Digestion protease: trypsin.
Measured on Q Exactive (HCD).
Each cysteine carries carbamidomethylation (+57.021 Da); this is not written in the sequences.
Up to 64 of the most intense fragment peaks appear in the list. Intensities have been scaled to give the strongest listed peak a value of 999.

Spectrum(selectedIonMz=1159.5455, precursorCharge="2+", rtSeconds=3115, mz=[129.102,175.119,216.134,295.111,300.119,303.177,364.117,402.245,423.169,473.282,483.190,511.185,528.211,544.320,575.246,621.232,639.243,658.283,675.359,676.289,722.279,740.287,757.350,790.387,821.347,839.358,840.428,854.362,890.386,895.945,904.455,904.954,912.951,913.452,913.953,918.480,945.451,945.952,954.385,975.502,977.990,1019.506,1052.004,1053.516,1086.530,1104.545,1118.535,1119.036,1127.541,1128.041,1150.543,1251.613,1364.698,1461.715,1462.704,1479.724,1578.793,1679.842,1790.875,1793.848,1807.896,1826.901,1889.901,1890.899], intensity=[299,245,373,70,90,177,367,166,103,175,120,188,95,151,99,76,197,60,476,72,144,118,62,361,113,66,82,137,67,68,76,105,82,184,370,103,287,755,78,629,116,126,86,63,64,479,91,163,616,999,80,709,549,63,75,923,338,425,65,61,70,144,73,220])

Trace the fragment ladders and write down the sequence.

The precursor appears at m/z 1159.5455 with charge 2+; its neutral mass is 2317.076 Da.

The y series is read from the C-terminus and starts from water plus a proton (19.018):
y1 175.119: +156.101 = R
y2 303.177: +128.058 = Q
y3 402.245: +99.068 = V
y4 473.282: +71.037 = A
y5 544.320: +71.038 = A
y6 675.359: +131.039 = M
y7 790.387: +115.028 = D
y8 918.480: +128.093 = K
y9 975.502: +57.022 = G
y10 1104.545: +129.043 = E
y11 1251.613: +147.068 = F
y12 1364.698: +113.085 = L/I
y13 1479.724: +115.026 = D
y14 1578.793: +99.069 = V
y15 1679.842: +101.049 = T
y16 1807.896: +128.054 = Q
Subtract the last y ion from the whole peptide (MH+): 510.19 = unidentified residues

From a start of one proton (1.007), the b ions read from the N-terminal end:
b ion 364.117: +363.110 = unidentified residues
b ion 511.185: +147.068 = F
b ion 639.243: +128.058 = Q
b ion 740.287: +101.044 = T
b ion 839.358: +99.071 = V
b ion 954.385: +115.027 = D

These steps get as far as [363.110 Da]FQTVDLFEGKDMAAVQR, leaving the gaps open. Each L may be isoleucine.

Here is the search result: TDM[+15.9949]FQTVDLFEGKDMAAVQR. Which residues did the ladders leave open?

TDM[+15.9949] accounts for the 363.110 gap (calc. 363.110).
The peptide's calculated mass is 2317.072 Da.

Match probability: 0.99
Fragment annotation:
y1+	175.12
int(M[+15.9949]F)	295.11
b3-CH4SO+	300.12
y2+	303.18
b3+	364.12
y3+	402.25
int(M[+15.9949]FQ)	423.17
y4+	473.28
a4+	483.19
b4+	511.19
y5+	544.32
b5-CH4SO+	575.25
b5-H2O+	621.23
b5+	639.24
y6+	675.36
b6-CH4SO+	676.29
b6-H2O+	722.28
b6+	740.29
y7+	790.39
b7-H2O+	821.35
b7+	839.36
y15++	840.43
b8-CH4SO+	890.39
y16-NH3++	895.95
y16++	904.46
y16++ M+1	904.95
y8+	918.48
b8+	954.39
y9+	975.50
y17++	977.99
y10-H2O+	1086.53
y10+	1104.55
precursor-CH4SO++	1127.54
precursor-CH4SO++ M+1	1128.04
precursor-H2O++	1150.54
y11+	1251.61
y12+	1364.70
y13-H2O+	1461.72
y13-NH3+	1462.70
y13+	1479.72
y14+	1578.79
y15+	1679.84
y16-NH3+	1790.88
y16+	1807.90